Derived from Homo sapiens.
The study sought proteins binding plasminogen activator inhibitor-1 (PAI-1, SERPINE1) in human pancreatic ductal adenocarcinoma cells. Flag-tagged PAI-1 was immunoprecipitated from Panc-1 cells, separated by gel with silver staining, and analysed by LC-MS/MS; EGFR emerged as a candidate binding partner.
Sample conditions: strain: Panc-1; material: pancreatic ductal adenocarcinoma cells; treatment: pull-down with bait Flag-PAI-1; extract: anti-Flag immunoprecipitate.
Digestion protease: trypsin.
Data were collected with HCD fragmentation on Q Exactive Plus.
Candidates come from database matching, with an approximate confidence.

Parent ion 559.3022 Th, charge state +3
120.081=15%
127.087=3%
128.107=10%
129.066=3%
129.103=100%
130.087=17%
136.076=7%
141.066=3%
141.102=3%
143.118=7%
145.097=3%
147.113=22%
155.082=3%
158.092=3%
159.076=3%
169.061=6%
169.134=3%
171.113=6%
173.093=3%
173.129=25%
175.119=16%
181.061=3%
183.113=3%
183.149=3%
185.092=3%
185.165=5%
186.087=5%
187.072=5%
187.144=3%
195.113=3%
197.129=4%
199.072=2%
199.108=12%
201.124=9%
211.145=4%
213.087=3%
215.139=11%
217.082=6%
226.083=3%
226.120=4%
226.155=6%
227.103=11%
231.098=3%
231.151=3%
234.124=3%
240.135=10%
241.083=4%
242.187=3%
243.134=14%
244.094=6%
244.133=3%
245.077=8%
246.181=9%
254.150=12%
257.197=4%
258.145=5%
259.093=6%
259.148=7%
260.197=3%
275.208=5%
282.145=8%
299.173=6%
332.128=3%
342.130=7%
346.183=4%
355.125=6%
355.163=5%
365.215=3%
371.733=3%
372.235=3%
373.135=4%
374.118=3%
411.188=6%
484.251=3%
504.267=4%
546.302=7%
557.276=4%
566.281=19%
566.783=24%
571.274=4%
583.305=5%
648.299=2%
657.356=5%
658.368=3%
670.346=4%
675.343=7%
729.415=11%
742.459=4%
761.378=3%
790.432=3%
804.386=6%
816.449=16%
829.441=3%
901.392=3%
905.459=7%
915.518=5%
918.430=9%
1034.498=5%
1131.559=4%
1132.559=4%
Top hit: IKEENFVSPKEEVK
Estimated probability: 99%
Elemental formula: C75H122N18O25; Calculated monoisotopic mass: 1674.8829 Da; Bond coverage: 7 of 13; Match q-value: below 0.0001; From protein: Insulin-like growth factor 2 mRNA-binding protein 3 (IGF2BP3, O00425); Taxon: Homo sapiens; Neutral mass: 1674.885 Da; Order not fixed by the main ion series: I1-K2, E3-F6, P9-K10
Explained peaks:
mz,ion
120.081,imm(F)
129.103,y1-H2O
130.087,y1-NH3
147.113,y1
242.187,b2
246.181,y2
365.215,y6++
504.267,y4
729.415,y6
761.378,b6
816.449,y7
915.518,y8
Probable co-eluting peptide: EGLELPEDEEEKKK/3 at m/z 558.28, with b2 187.072, y2 275.208, y6 790.432, y7 905.459, y8 1034.498, y9 1131.559